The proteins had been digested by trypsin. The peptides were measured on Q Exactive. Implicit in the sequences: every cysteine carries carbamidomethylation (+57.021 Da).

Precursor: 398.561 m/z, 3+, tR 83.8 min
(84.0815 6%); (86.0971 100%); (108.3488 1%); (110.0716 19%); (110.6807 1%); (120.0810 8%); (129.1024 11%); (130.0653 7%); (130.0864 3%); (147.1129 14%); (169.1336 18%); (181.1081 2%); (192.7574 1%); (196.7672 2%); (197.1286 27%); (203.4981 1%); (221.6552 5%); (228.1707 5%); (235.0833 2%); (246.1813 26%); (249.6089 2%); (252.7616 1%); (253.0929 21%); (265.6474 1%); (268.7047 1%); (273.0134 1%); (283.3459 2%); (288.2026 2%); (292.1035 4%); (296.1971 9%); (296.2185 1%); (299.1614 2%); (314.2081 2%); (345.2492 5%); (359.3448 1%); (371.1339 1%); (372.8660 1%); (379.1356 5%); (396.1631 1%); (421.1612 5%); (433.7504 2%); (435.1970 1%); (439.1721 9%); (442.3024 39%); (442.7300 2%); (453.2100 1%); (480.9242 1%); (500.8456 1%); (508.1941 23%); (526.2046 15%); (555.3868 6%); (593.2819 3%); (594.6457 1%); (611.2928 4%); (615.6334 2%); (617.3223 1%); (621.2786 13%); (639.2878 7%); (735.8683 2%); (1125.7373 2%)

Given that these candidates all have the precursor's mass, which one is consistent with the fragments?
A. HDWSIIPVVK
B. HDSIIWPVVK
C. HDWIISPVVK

Result: A, HDWSIIPVVK.

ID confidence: secure, 99%
Identified fragments: [(84.0815, "immonium K-NH3"), (86.0971, "immonium L/I"), (110.0716, "immonium H"), (129.1024, "y1-H2O"), (130.0864, "y1-NH3"), (147.1129, "y1"), (169.1336, "internal PV-CO"), (197.1286, "internal PV"), (221.6552, "y4++"), (228.1707, "y2-H2O"), (235.0833, "b2-H2O"), (246.1813, "y2"), (253.0929, "b2"), (296.1971, "internal PVV"), (314.2081, "internal SII"), (345.2492, "y3"), (421.1612, "b3-H2O"), (439.1721, "b3"), (442.3024, "y4"), (508.1941, "b4-H2O"), (526.2046, "b4"), (555.3868, "y5"), (611.2928, "a5"), (621.2786, "b5-H2O"), (639.2878, "b5")]